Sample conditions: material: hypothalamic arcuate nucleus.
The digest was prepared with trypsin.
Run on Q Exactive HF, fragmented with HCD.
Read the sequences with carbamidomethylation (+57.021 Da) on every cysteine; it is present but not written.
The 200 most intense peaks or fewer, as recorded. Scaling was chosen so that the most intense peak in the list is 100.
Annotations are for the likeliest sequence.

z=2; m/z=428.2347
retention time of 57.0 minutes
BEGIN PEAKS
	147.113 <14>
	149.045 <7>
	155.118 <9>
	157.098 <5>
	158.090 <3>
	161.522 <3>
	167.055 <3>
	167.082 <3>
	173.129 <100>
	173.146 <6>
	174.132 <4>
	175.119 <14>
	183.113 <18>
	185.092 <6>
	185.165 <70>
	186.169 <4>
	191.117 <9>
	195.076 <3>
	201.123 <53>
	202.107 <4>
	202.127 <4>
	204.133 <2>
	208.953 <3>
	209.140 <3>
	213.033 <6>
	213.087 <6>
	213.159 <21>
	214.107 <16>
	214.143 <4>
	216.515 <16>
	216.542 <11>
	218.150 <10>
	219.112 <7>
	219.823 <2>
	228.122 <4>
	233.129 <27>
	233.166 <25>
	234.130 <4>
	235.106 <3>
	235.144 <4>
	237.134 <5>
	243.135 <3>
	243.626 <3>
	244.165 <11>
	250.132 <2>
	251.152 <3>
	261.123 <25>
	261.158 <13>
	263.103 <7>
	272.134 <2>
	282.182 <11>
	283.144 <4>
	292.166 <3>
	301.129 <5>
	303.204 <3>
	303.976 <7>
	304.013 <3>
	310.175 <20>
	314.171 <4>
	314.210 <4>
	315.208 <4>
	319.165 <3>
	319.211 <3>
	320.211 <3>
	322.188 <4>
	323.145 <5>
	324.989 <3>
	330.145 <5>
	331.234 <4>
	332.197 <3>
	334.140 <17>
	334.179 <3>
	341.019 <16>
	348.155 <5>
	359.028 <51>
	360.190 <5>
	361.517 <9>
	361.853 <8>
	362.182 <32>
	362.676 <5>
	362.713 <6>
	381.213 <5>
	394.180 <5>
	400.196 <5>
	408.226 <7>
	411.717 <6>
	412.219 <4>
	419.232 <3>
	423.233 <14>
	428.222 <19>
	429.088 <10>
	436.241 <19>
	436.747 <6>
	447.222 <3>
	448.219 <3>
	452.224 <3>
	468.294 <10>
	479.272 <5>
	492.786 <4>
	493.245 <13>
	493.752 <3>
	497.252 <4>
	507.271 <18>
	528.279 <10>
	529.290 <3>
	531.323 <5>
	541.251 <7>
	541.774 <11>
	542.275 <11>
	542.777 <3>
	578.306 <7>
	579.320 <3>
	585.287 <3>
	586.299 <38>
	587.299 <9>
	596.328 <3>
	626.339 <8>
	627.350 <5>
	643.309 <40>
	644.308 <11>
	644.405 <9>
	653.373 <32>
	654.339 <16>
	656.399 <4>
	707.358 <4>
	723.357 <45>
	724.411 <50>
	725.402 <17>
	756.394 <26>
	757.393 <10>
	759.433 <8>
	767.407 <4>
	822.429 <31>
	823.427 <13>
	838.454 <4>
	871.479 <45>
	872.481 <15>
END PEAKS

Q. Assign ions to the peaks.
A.
147.113  y1
185.165  a2
186.169  a2 M+1
213.159  b2
292.166  y2-H2O
310.175  y2
381.213  y3
419.232  prec-H2O++
528.279  y4
643.309  y5
644.308  y5 M+1
756.394  y6
757.393  y6 M+1

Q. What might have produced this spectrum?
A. {"VLDFAYK": "99%"}
Likely co-fragmented peptide: LSPYVHYTFR (3+), giving y1 175.119, b2 201.123, y2 322.188, y3 423.233, y4 586.299, y5 723.357, y6 822.429